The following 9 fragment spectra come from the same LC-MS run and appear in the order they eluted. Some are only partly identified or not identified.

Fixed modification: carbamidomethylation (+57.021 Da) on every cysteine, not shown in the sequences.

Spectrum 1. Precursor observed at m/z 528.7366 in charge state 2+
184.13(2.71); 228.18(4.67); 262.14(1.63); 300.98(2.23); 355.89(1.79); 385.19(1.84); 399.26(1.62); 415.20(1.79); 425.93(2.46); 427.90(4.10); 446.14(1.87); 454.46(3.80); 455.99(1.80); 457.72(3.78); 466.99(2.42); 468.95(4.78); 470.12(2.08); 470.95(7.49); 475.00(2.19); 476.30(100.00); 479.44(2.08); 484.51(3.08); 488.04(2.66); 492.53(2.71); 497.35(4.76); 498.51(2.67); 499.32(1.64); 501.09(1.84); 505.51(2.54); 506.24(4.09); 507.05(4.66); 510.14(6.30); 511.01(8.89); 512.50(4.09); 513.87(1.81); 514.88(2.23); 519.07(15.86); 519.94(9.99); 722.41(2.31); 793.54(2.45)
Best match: unassigned

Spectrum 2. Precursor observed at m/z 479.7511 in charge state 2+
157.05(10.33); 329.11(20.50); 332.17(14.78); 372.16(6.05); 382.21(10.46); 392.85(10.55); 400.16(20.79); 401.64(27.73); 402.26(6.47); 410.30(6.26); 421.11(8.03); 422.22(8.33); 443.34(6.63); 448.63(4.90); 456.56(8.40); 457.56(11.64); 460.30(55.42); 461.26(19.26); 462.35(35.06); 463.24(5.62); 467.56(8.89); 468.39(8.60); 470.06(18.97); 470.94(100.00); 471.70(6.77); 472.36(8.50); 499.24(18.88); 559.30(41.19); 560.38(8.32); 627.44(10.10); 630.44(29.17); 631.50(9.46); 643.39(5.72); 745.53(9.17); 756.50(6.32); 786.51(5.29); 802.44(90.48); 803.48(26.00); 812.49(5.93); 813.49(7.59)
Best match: DQRVSPEK
Est. probability: 0.60
Peaks accounted for:
precursor-H2O++: 470.94
y4+: 460.30
y5+: 559.30
b3+: 400.16
y4+ 13C: 461.26
b4+: 499.24
b3-H2O+: 382.21
y7++: 422.22
y5+ 13C: 560.38
y4-NH3+: 443.34
a3+: 372.16
b7+: 812.49

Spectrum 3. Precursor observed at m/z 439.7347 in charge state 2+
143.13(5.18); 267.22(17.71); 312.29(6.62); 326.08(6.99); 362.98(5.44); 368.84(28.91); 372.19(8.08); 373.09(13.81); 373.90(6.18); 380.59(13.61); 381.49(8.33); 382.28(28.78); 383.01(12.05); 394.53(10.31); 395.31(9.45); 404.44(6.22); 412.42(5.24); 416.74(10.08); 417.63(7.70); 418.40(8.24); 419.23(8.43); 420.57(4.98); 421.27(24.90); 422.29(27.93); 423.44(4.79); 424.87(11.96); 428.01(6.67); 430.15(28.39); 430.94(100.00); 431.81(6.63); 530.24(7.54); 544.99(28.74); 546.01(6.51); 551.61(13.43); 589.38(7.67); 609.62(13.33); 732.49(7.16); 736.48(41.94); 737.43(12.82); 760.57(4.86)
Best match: AAFEEAIK
Est. probability: 0.85
Peaks accounted for:
precursor-H2O++: 430.94
y6+: 736.48
y6++: 368.84
y6+ 13C: 737.43
b4+: 419.23
y5+: 589.38
b5-H2O+: 530.24
b7+: 732.49
y7++: 404.44
b2+: 143.13

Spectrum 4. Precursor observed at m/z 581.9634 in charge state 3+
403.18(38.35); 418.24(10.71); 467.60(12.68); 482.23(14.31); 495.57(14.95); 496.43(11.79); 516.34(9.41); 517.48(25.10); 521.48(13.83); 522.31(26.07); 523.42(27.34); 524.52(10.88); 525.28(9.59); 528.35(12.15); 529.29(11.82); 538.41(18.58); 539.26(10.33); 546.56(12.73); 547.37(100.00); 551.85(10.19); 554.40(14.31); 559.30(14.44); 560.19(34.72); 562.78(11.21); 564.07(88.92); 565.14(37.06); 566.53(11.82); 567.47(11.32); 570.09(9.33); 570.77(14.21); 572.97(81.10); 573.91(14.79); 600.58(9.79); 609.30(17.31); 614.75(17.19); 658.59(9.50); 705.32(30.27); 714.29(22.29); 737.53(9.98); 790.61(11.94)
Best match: unknown

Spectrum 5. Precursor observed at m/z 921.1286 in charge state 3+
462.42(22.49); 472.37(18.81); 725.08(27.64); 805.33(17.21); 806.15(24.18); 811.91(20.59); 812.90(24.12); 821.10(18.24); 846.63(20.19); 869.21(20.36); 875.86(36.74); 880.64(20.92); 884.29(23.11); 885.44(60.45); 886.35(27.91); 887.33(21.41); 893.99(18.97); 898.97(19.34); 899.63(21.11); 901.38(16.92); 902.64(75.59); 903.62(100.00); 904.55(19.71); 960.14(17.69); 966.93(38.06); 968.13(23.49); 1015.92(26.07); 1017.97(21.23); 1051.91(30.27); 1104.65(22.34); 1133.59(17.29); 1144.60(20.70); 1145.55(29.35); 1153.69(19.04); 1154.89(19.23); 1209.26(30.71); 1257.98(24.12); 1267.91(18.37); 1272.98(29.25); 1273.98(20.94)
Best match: unassigned

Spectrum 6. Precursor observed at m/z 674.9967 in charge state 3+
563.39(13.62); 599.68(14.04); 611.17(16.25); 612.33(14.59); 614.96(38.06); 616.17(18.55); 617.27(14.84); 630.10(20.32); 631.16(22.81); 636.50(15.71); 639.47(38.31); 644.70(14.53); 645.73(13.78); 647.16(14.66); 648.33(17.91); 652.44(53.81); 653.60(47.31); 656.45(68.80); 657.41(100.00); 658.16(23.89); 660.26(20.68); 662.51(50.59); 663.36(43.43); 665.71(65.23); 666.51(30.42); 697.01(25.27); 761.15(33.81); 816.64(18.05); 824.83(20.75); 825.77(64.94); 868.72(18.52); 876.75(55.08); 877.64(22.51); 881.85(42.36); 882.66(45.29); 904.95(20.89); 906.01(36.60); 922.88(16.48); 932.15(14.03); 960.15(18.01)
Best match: no peptide assigned

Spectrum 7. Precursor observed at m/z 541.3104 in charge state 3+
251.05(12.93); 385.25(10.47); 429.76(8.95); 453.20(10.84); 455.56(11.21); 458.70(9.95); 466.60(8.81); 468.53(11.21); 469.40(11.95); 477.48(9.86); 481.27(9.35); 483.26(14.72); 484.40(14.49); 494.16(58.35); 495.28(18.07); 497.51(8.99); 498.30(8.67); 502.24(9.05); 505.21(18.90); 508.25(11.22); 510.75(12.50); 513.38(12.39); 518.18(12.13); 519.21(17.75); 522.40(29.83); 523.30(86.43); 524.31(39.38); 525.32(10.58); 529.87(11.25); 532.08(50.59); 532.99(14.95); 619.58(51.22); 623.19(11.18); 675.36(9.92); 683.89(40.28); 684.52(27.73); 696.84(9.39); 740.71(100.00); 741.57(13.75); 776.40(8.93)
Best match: AALELSEHITLIPSK
Est. probability: 0.75
Peaks accounted for:
y13++: 740.71
y13+++: 494.16
y11++: 619.58
y12++: 683.89
y9++: 519.21
b4+: 385.25
y14++: 776.40

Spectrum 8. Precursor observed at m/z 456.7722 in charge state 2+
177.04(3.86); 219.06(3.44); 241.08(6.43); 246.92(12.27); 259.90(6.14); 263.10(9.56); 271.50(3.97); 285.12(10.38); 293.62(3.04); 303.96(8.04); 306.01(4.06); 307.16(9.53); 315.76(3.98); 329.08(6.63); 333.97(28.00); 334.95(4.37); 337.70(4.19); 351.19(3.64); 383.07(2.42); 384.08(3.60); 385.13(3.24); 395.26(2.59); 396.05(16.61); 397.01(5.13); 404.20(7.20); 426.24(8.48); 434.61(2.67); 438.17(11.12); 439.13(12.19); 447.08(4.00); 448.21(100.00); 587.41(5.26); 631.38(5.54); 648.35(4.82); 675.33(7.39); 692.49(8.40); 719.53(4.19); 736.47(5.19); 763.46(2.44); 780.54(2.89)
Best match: no peptide assigned

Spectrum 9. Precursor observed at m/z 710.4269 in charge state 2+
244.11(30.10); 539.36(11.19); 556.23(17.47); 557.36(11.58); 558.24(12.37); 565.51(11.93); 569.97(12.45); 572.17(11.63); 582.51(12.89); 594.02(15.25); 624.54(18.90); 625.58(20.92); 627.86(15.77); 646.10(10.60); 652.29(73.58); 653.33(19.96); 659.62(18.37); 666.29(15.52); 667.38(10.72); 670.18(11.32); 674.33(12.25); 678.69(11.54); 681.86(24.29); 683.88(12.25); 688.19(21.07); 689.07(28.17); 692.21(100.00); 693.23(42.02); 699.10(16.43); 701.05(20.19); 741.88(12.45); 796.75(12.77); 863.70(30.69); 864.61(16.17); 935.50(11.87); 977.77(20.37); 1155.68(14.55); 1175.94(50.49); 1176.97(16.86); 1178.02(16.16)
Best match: unidentified

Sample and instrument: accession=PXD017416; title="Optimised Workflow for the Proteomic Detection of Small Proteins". The sample was prepared from Bacillus subtilis subsp. subtilis str. 168. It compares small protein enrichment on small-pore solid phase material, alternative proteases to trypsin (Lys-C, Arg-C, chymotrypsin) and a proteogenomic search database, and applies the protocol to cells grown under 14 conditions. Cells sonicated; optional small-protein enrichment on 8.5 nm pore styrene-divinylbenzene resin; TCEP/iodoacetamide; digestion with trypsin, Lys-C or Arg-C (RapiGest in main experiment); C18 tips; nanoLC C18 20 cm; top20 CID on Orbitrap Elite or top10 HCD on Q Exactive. The sample: strain: 168 trp+; material: cells (intracellular proteins); extract: Lys-C digest; method: LTQ Orbitrap Elite, CID. Digest: trypsin. Fragmented by CID. The fragment scans are low resolution (about ±0.5 m/z).